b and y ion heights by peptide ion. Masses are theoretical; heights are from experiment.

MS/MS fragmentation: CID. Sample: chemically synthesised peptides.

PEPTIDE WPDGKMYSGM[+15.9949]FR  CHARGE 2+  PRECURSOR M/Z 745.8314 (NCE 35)
284.139 6 b2
322.187 2 y2
358.165 5 b6(2+)
388.673 1 y6(2+)
399.166 14 b3
454.194 1 y7(2+)
456.188 4 b4
469.223 11 y3
483.213 1 b8(2+)
518.241 5 y8(2+)
526.244 12 y4
546.752 21 y9(2+)
584.283 24 b5
585.241 9 b10(2+)
604.265 59 y10(2+)
613.276 31 y5
652.792 70 y11(2+)
658.776 5 b11(2+)
715.323 100 b6
776.340 45 y6
878.387 13 b7
907.380 73 y7
965.419 6 b8
1022.440 1 b9
1035.475 7 y8
1092.496 39 y9
1169.475 2 b10
1207.523 17 y10
1304.576 3 y11
1316.544 5 b11

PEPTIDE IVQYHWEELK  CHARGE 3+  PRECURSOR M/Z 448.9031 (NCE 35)
130.602 1 y2(2+)
147.113 2 y1
195.123 1 y3(2+)
213.160 49 b2
259.645 1 y4(2+)
260.197 25 y2
321.174 3 b5(2+)
341.218 10 b3
352.684 2 y5(2+)
389.239 2 y3
414.214 2 b6(2+)
421.214 9 y6(2+)
502.745 35 y7(2+)
518.282 3 y4
543.256 11 b8(2+)
599.798 4 b9(2+)
616.309 100 y9(2+)
641.341 2 b5
704.361 8 y5
827.420 1 b6
841.420 4 y6
956.462 1 b7
1004.484 2 y7
1085.505 1 b8

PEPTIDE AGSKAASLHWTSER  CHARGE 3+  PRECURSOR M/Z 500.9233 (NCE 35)
175.119 7 y1
208.119 1 b5(2+)
216.098 4 b3
287.153 1 b7(2+)
304.162 1 y2
339.664 3 y5(2+)
344.193 2 b4
391.194 11 y3
408.193 37 y6(2+)
412.225 70 b9(2+)
415.230 5 b5
464.735 4 y7(2+)
486.267 8 b6
492.241 73 y4
505.264 1 b10(2+)
508.251 2 y8(2+)
543.770 10 y9(2+)
555.788 4 b11(2+)
573.299 5 b7
579.289 50 y10(2+)
599.304 3 b12(2+)
643.336 28 y11(2+)
663.826 8 b13(2+)
678.321 100 y5
686.383 51 b8
715.363 3 y13(2+)
815.379 7 y6
823.442 10 b9
928.464 1 y7
1009.521 1 b10
1015.496 1 y8
1110.569 1 b11
1157.570 1 y10

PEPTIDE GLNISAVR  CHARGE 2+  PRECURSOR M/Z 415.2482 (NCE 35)
175.119 1 y1
216.632 1 y4(2+)
285.156 29 b3
345.224 29 y3
386.737 1 y7(2+)
398.240 55 b4
432.257 100 y4
485.272 17 b5
545.341 35 y5
556.309 6 b6
655.377 6 b7
659.383 68 y6

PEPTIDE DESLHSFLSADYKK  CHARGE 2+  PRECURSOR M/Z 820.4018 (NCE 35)
245.077 2 b2
275.208 8 y2
332.109 7 b3
408.680 1 b7(2+)
438.271 42 y3
445.193 2 b4
486.263 2 y8(2+)
529.779 1 y9(2+)
544.256 2 b10(2+)
553.298 11 y4
582.252 31 b5
598.309 25 y10(2+)
601.770 3 b11(2+)
624.335 16 y5
654.851 8 y11(2+)
669.284 25 b6
683.302 2 b12(2+)
698.367 53 y12(2+)
711.367 38 y6
747.349 11 b13(2+)
762.888 83 y13(2+)
824.451 6 y7
929.436 32 b8
971.520 42 y8
1016.468 9 b9
1058.552 100 y9
1087.505 12 b10
1195.611 51 y10
1202.532 74 b11
1308.695 3 y11
1365.596 34 b12
1395.727 2 y12
1493.691 14 b13
1524.769 1 y13

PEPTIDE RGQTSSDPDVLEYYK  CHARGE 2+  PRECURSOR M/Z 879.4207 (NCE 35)
310.176 4 y2
342.188 1 b3
415.194 1 b8(2+)
443.236 1 b4
465.234 1 y7(2+)
473.239 12 y3
522.241 4 b10(2+)
530.268 1 b5
571.274 1 y9(2+)
578.783 3 b11(2+)
602.282 5 y4
614.790 1 y10(2+)
617.300 2 b6
643.305 6 b12(2+)
658.306 1 y11(2+)
708.830 1 y12(2+)
715.366 13 y5
724.836 2 b13(2+)
732.327 100 b7
801.370 1 y14(2+)
806.368 1 b14(2+)
814.435 20 y6
829.380 1 b8
929.461 1 y7
944.407 25 b9
1026.514 70 y8
1043.475 15 b10
1141.541 1 y9
1156.559 9 b11
1228.573 1 y10
1285.602 22 b12
1315.605 1 y11
1448.665 13 b13
1544.712 1 y13
1601.733 1 y14
1611.729 5 b14